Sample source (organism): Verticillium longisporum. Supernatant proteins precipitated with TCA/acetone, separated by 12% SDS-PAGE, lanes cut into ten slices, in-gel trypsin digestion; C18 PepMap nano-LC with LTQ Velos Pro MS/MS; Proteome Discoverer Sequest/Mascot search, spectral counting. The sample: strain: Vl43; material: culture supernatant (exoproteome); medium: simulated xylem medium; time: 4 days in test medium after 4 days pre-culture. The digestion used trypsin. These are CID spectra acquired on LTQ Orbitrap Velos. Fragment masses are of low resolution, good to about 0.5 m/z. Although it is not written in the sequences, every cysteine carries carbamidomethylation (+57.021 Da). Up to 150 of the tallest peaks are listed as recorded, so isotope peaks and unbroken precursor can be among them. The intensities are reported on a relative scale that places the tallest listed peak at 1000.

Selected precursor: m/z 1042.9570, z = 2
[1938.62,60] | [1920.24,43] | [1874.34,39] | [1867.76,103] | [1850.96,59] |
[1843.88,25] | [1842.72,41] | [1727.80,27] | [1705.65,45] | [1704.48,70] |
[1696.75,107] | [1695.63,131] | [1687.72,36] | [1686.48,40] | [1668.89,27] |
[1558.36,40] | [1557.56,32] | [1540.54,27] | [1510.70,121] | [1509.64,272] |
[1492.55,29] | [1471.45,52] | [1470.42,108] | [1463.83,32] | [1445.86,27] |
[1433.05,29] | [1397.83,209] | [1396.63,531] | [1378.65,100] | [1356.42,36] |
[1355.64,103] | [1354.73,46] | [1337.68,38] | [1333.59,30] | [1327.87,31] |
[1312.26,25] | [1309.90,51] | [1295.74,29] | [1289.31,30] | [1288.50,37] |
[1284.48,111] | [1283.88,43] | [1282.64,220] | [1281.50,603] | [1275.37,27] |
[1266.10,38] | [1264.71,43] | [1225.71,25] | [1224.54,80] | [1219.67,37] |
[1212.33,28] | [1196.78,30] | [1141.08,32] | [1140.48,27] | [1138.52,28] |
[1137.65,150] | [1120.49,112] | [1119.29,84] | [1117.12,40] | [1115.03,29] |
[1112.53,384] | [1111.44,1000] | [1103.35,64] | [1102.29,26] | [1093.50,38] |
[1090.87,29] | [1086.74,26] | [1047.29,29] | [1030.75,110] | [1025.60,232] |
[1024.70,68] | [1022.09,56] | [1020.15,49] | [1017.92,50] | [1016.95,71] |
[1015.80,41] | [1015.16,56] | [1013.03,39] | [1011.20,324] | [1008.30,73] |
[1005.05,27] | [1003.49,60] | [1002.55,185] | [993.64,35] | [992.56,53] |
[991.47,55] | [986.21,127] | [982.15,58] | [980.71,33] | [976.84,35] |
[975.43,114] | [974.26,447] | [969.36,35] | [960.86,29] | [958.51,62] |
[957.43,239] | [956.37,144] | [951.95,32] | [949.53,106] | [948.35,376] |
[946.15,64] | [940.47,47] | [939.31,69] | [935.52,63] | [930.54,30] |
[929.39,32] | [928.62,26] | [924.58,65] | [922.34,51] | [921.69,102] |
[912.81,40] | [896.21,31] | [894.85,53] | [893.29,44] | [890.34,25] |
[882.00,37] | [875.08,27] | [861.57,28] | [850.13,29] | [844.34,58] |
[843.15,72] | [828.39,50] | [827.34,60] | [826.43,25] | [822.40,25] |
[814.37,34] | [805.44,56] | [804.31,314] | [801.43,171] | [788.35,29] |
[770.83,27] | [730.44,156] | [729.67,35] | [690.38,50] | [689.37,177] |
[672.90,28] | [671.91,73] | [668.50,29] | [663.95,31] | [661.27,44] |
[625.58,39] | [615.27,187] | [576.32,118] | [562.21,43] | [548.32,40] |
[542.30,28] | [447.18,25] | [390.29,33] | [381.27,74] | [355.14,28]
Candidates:
1) NQM(+15.99)WLDGIYM(+15.99)ADSFYAK (firm, 99%)
Mods: oxidation on M3 and oxidation on M10
Formula: C94H133N21O29S2
Calculated mass: 2083.9020 Da
Precursor error: -1.2 ppm
Backbone bonds with an ion: 15 of 16
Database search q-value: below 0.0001
Measured neutral mass: 2083.899 Da
Residues the ladder does not order: A16-K17
Marked peaks: y3 = 381.27, b4 = 576.32, y5 = 615.27, a5 = 661.27, b5 = 689.37, b5 iso1 = 690.38, y6 = 730.44, y7 = 801.43, b6 = 804.31, b6 iso1 = 805.44, y15^2 = 921.69, y8 = 948.35, y8 iso1 = 949.53, b8-18 = 956.37, b8-17 = 957.43, b8-17 iso1 = 958.51, b8 = 974.26, b8 iso1 = 975.43, y16^2 = 986.21, y9-18 = 1093.50, y9 = 1111.44, y9 iso1 = 1112.53, b9-18 = 1119.29, b9-17 = 1120.49, b9 = 1137.65, b9 iso1 = 1138.52, y10 = 1224.54, y10 iso1 = 1225.71, y11 = 1281.50, y11 iso1 = 1282.64, b10 = 1284.48, b11 = 1355.64, y12-18 = 1378.65, y12 = 1396.63, b12 = 1470.42, b12 iso1 = 1471.45, y13 = 1509.64, y13 iso1 = 1510.70, b13-17 = 1540.54, b13 = 1557.56, y14 = 1695.63, y14 iso1 = 1696.75, y15 = 1842.72, y15 iso1 = 1843.88, b15 = 1867.76